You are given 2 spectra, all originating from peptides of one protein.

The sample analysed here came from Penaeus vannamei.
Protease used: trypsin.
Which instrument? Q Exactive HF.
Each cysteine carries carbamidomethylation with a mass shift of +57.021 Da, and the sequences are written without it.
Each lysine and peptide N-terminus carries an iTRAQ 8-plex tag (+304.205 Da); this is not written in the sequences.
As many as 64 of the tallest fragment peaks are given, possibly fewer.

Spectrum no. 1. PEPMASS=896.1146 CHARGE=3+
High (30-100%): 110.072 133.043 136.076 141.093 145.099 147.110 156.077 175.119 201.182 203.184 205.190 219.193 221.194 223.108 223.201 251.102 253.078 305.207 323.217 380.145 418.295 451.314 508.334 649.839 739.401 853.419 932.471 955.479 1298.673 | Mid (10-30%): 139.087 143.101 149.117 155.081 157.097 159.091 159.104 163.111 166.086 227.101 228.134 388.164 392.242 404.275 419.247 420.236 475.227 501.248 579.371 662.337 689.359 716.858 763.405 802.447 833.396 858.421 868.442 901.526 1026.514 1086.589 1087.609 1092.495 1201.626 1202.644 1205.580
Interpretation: NAGDGGGVCLNLDLASECAGK
Assignment confidence: very strong
Peaks accounted for:
133.04: Imm-C(cam)
305.21: tag ion
419.25: b(1)
451.31: y(1)
508.33: y(2)
579.37: y(3)
662.34: b(4)
739.40: y(4)
833.40: b(7)
868.44: y(5)
932.47: b(8)
955.48: y(6)
1026.51: y(7)
1092.50: b(9)
1205.58: b(10)

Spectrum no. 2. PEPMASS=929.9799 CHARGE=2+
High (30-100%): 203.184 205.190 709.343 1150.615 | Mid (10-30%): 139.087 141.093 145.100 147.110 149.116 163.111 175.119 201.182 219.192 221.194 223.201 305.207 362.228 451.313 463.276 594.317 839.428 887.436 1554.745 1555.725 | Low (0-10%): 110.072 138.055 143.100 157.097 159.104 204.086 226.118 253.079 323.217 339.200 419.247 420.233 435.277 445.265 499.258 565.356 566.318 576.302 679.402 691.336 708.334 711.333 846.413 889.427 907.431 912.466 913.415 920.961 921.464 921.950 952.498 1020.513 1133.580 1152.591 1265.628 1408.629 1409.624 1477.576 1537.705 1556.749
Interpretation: GTMDPTLCNNK
Assignment confidence: very strong
Peaks accounted for:
305.21: tag ion
362.23: b(1)
435.28: a(2)
445.27: b(2)-H2O
451.31: y(1)
463.28: b(2)
565.36: y(2)
566.32: a(3)
576.30: b(3)-H2O
594.32: b(3)
679.40: y(3)
691.34: b(4)-H2O
709.34: b(4)
839.43: y(4)
889.43: b(6)-H2O
907.43: b(6)
920.96: p-H2O++
921.46: p-NH3++
952.50: y(5)
1020.51: b(7)
1133.58: y(7)-NH3
1150.62: y(7)
1265.63: y(8)
1408.63: b(10)
1409.62: b(10) iso1

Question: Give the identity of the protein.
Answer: Uncharacterized protein (C7M84_022409, A0A3R7QN51).

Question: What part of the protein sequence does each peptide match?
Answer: GTMDPTLCNNK (119-129), NAGDGGGVCLNLDLASECAGK (148-168).

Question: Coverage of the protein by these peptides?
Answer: Of the 281 residues in the protein, the peptides cover 32, or 11%.